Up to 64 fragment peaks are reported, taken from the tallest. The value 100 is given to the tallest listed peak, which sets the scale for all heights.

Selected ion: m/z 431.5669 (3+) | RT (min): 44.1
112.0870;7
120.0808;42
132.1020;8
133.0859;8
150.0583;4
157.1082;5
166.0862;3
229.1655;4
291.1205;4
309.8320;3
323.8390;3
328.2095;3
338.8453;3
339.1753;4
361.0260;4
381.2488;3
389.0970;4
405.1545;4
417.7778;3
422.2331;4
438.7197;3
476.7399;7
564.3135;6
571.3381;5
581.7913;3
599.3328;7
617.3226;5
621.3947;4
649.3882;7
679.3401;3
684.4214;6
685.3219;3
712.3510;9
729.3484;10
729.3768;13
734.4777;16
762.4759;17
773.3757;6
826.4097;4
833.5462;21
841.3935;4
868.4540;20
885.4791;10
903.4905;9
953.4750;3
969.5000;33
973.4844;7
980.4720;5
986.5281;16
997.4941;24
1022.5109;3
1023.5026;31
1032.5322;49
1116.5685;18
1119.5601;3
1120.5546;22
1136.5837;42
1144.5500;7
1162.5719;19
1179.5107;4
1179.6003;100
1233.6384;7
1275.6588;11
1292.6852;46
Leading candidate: RPGRFDREFL
Certainty: 0.99
Mods: none
Molecular formula: C58H89N19O15
Monoisotopic mass: 1291.6786 Da
Error: +0.2 ppm
Bonds covered: 6 of 9
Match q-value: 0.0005
Precursor neutral mass: 1291.679 Da
Residues whose order the peaks leave open: P2-R4, E8-F9
Identified fragments:
y1: 132.1020
y4: 564.3135
y5: 679.3401
y6: 826.4097
y9: 1136.5837
b6: 729.3768
b7: 885.4791
y8-NH3: 1022.5109
y9-NH3: 1119.5601
b6-NH3: 712.3510
b7-NH3: 868.4540
b8-NH3: 997.4941
precursor: 1292.6852
imm(R-NH3): 112.0870
imm(F): 120.0808

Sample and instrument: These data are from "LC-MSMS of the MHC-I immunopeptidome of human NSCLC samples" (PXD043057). Organism of origin: Homo sapiens. Conditions of this sample: material: lung tumor tissue; clinical group: non-small cell lung carcinoma; extract: MHC class I immunoprecipitation (W6/32), eluted peptides. Sample preparation did not include digestion with a protease. The measurements were made on orbitrap.